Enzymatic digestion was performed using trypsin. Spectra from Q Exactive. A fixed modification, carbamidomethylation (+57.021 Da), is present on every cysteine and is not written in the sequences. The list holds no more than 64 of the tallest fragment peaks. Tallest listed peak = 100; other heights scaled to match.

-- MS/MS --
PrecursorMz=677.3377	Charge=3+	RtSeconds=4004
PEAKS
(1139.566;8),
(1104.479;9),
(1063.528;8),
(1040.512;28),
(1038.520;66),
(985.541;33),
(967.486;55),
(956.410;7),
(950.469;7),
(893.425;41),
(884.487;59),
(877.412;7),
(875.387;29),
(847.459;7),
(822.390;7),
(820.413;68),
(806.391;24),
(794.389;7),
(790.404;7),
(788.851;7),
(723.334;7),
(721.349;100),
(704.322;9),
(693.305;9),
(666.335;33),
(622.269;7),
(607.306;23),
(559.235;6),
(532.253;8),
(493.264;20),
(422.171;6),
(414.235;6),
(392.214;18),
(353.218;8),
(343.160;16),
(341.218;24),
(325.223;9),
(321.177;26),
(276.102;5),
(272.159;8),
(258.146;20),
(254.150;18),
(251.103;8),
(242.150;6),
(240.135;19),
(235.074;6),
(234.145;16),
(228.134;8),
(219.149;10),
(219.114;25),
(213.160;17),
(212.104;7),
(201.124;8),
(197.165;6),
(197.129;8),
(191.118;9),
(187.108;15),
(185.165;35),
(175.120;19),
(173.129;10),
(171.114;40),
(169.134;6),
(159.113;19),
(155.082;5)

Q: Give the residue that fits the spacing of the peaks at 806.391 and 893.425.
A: The match is serine (S): gap 87.034, residue mass 87.032.

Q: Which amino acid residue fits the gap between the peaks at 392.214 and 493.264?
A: Subtraction gives 101.050, which matches the residue mass of threonine (T) (101.048).

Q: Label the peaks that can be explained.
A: y(2) at 234.145 | y(3) at 321.177 | y(4) at 392.214 | y(5) at 493.264 | y(6) at 607.306 | y(7) at 721.349 | y(8) at 820.413 | y(9) at 967.486 | y(10) at 1038.520 | b(2) at 187.108 | b(7) at 806.391 | b(8) at 893.425 | b(10) at 1063.528 | y(7)-17 at 704.322 | y(9)-17 at 950.469 | a(2) at 159.113 | VA internal at 171.114 | SI-28 internal at 173.129 | AF-28 internal at 191.118 | SI internal at 201.124 | AF internal at 219.114 | SVA-18 internal at 240.135 | SVA internal at 258.146

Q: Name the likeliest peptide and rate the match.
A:
  VSIM(ox)KACSVAFVNNTASSK (prob. 0.99)